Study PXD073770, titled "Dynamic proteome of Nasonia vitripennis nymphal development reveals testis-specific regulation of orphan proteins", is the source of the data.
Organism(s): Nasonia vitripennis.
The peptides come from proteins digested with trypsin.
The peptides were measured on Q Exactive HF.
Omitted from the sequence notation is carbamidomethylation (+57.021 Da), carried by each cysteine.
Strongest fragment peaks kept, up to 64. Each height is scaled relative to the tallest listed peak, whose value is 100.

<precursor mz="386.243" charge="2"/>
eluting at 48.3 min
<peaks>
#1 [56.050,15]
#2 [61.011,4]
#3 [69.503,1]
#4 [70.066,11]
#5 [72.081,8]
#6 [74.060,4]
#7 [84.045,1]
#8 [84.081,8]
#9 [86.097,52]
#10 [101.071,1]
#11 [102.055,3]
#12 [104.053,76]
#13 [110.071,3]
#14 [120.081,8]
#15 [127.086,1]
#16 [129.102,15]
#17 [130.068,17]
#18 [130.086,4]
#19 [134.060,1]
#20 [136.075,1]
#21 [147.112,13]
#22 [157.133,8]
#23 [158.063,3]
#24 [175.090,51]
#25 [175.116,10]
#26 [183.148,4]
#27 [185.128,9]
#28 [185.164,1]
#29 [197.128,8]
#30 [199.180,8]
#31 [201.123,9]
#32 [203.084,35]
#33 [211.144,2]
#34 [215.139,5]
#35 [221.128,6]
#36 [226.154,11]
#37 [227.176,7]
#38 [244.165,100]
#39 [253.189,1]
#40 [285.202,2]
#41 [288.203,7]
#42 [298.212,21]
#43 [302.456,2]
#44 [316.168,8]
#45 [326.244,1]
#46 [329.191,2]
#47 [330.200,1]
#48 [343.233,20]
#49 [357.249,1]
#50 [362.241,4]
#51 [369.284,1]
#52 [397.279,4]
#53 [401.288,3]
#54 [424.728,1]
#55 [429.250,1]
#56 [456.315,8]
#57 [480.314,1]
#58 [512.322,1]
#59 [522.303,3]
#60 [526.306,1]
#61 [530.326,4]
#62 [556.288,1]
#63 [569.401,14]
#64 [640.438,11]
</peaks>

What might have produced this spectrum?
MALIVPK
Confidence in the match: 0.99
Not ruled out: -

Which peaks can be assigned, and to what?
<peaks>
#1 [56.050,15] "n/a"
#2 [61.011,4] "n/a"
#3 [69.503,1] "n/a"
#4 [70.066,11] "immonium P"
#5 [72.081,8] "immonium V"
#6 [74.060,4] "n/a"
#7 [84.045,1] "n/a"
#8 [84.081,8] "immonium K-NH3"
#9 [86.097,52] "immonium L/I"
#10 [101.071,1] "n/a"
#11 [102.055,3] "n/a"
#12 [104.053,76] "immonium M"
#13 [110.071,3] "n/a"
#14 [120.081,8] "n/a"
#15 [127.086,1] "n/a"
#16 [129.102,15] "y1-H2O"
#17 [130.068,17] "n/a"
#18 [130.086,4] "y1-NH3"
#19 [134.060,1] "n/a"
#20 [136.075,1] "n/a"
#21 [147.112,13] "y1"
#22 [157.133,8] "int. AL-CO"
#23 [158.063,3] "n/a"
#24 [175.090,51] "a2"
#25 [175.116,10] "n/a"
#26 [183.148,4] "n/a"
#27 [185.128,9] "int. AL"
#28 [185.164,1] "n/a"
#29 [197.128,8] "int. VP"
#30 [199.180,8] "int. LI-CO"
#31 [201.123,9] "n/a"
#32 [203.084,35] "b2"
#33 [211.144,2] "n/a"
#34 [215.139,5] "n/a"
#35 [221.128,6] "n/a"
#36 [226.154,11] "y2-H2O"
#37 [227.176,7] "int. LI"
#38 [244.165,100] "y2"
#39 [253.189,1] "n/a"
#40 [285.202,2] "y5^2"
#41 [288.203,7] "n/a"
#42 [298.212,21] "int. ALI"
#43 [302.456,2] "n/a"
#44 [316.168,8] "b3"
#45 [326.244,1] "int. LIV"
#46 [329.191,2] "n/a"
#47 [330.200,1] "n/a"
#48 [343.233,20] "y3"
#49 [357.249,1] "n/a"
#50 [362.241,4] "n/a"
#51 [369.284,1] "n/a"
#52 [397.279,4] "int. ALIV"
#53 [401.288,3] "n/a"
#54 [424.728,1] "n/a"
#55 [429.250,1] "b4"
#56 [456.315,8] "y4"
#57 [480.314,1] "n/a"
#58 [512.322,1] "n/a"
#59 [522.303,3] "n/a"
#60 [526.306,1] "n/a"
#61 [530.326,4] "n/a"
#62 [556.288,1] "n/a"
#63 [569.401,14] "y5"
#64 [640.438,11] "y6"
</peaks>

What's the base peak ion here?
At m/z 244.165: y2, corresponding to the last 2 residues (PK), charge 1+.

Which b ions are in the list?
b2, b3 and b4.

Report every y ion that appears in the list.
y1, y2, y3, y4, y5 and y6.

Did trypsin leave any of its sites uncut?
Zero.